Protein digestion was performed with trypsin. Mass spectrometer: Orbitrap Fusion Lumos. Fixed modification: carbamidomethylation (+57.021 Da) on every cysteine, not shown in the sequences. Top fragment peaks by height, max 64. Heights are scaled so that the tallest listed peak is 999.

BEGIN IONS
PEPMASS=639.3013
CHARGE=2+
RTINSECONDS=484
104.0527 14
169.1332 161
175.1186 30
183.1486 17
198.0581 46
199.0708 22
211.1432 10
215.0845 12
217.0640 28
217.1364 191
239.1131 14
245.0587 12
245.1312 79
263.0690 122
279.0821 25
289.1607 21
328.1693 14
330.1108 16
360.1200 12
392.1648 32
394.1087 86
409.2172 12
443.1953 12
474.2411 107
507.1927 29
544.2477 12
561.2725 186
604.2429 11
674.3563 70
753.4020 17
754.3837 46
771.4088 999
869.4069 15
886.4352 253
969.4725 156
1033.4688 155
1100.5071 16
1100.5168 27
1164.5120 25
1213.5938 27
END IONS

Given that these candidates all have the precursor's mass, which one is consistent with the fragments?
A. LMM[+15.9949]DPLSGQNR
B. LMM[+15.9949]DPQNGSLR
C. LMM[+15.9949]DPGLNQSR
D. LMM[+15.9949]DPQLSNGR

Option A. A count of matched b and y ions gives 13 for A, 10 for B, 10 for C and 10 for D.

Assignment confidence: 99%
Fragment annotation:
mz,ion
104.0527,imm M
175.1186,y1
183.1486,int PL-CO
211.1432,int PL
217.1364,a2
245.1312,b2
263.0690,int M[+15.9949]D
279.0821,int MM[+15.9949]
289.1607,y2
328.1693,b3-CH4SO
360.1200,int M[+15.9949]DP
392.1648,b3
394.1087,int MM[+15.9949]D
443.1953,b4-CH4SO
474.2411,y4
507.1927,b4
544.2477,y5-NH3
561.2725,y5
604.2429,b5
674.3563,y6
753.4020,y7-H2O
754.3837,y7-NH3
771.4088,y7
869.4069,y8-NH3
886.4352,y8
969.4725,y9-CH4SO
1033.4688,y9
1100.5168,y10-CH4SO
1164.5120,y10